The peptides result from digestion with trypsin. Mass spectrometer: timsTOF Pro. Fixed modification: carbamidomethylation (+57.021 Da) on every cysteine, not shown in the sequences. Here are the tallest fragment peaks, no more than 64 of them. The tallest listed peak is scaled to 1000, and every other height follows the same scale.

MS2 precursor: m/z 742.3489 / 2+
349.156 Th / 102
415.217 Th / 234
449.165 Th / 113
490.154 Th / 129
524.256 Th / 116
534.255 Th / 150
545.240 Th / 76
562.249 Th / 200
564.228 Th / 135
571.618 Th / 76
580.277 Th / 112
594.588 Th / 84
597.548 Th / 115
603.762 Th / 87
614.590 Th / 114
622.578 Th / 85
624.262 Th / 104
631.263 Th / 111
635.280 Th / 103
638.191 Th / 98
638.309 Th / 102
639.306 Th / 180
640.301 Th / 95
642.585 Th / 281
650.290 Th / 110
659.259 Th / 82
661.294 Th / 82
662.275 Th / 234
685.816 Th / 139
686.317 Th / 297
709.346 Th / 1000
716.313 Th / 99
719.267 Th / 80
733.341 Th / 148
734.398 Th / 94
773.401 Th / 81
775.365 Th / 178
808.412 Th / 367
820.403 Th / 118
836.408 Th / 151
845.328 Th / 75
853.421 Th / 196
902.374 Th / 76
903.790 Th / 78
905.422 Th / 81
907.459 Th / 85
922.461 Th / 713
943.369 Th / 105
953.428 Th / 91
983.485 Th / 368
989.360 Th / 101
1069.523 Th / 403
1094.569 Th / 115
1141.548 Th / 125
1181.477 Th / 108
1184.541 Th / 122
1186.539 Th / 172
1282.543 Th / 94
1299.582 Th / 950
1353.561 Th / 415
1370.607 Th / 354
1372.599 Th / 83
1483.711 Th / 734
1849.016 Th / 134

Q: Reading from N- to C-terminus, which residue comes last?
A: K = lysine.

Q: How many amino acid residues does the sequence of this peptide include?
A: 13 amino acid residues.

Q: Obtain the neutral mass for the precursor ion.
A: With 1.00728 as the proton mass, (m/z − 1.00728) × 2 = 1482.683 Da.

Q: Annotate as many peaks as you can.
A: int(ADDF) 449.17, a5 534.26, b5 562.25, y5 638.31, y11^2 650.29, b6-17 659.26, y12^2 685.82, y6 709.35, precursor-18^2 733.34, b7 775.37, y7 808.41, y8-17 905.42, y8 922.46, y9 1069.52, y10 1184.54, y11-17 1282.54, y11 1299.58, y12-17 1353.56, y12 1370.61

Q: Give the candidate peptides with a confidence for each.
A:
  IADDFNVANDVYK [near certain]

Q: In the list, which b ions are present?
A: b5 and b7.

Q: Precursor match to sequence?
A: The theoretical value, m/z 742.3568, yields a relative error of -10.7 ppm.

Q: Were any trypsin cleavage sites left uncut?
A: No missed sites.